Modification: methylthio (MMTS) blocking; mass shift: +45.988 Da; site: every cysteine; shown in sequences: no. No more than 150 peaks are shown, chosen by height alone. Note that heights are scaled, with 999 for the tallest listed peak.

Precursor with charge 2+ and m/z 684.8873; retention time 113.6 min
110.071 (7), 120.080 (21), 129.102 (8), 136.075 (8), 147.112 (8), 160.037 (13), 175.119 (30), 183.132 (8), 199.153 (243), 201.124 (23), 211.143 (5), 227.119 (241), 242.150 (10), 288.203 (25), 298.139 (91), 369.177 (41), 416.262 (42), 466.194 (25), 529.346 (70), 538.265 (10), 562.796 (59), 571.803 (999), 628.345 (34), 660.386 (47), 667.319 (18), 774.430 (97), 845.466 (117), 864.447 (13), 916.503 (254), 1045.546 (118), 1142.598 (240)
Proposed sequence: LLPQ[Deamidated]AANMLQLR
Reliability: very strong, 99%
Lower-ranked matches: none
Formula: C60H105N17O17S; Theoretical neutral mass: 1367.7595 Da; Backbone bonds with an ion: 11 of 11; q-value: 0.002; Source protein: Venom allergen/ancylostoma secreted protein-like 9 (G4XWX8); Position in protein: 281-292; Organism: Heligmosomoides polygyrus; Precursor neutral mass: 1367.760 Da; Residues the ladder does not order: none
Ion assignments:
- y10++, 571.803
- y8, 916.503
- y10, 1142.598
- y9, 1045.546
- y7, 845.466
- y6, 774.430
- internal-PQ[Deamidated]A, 298.139
- y4, 529.346
- y5, 660.386
- y3, 416.262
- internal-PQ[Deamidated]AA, 369.177
- y11++, 628.345
- y1, 175.119
- y2, 288.203
- internal-LQ, 242.150
- internal-LP, 211.143

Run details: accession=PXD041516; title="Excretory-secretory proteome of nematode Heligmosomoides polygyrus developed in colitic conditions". The biological material was derived from Heligmosomoides polygyrus bakeri. L4 larvae collected 6 days post infection, cultured in vitro by sex; excretory-secretory proteins trypsin digested; LC-MS/MS on LTQ Orbitrap Elite (HCD); Mascot search against NCBInr Nematoda. Sample details: material: excretory-secretory products; time: L4 stage (6 days post infection). Enzyme used for proteolysis: trypsin. Instrument = LTQ Orbitrap Elite.